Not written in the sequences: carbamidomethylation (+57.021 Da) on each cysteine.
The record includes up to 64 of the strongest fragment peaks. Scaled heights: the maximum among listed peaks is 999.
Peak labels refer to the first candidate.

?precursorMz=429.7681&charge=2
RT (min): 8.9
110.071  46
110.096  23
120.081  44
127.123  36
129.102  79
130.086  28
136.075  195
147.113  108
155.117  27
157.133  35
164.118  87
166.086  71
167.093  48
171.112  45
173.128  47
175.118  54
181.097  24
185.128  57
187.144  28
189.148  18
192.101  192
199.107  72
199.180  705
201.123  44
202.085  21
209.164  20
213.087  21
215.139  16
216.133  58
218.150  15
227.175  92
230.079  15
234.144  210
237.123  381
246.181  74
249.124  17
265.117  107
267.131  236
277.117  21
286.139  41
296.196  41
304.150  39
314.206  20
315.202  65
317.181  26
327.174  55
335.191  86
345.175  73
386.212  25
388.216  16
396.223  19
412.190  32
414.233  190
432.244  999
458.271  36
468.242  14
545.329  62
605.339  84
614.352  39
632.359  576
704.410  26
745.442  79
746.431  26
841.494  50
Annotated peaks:
y1 147.113
y2 234.144
y3 335.191
y4 432.244
y5 545.329
y6 632.359
y7 745.442
b2 227.175
b3 314.206
y1-H2O 129.102
y1-NH3 130.086
y2-H2O 216.133
y3-H2O 317.181
y4-H2O 414.233
y6-H2O 614.352
b2-H2O 209.164
b3-H2O 296.196
a2 199.180
internal-PT-CO 171.112
internal-IS-CO 173.128
internal-PT-H2O 181.097
internal-PT 199.107
internal-IS 201.123
internal-PTS 286.139
Sequence: LISLPTSK - 0.99
Elemental formula: C39H71N9O12
Matched intensity: 60%
Backbone bonds with an ion: 7 of 7
Precursor neutral mass: 857.522 Da
Order not shown by the fragments: none

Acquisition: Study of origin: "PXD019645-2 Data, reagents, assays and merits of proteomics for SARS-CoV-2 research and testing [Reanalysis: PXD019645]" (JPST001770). Enzyme used for proteolysis: trypsin. Instrument for these spectra: Orbitrap Fusion Lumos.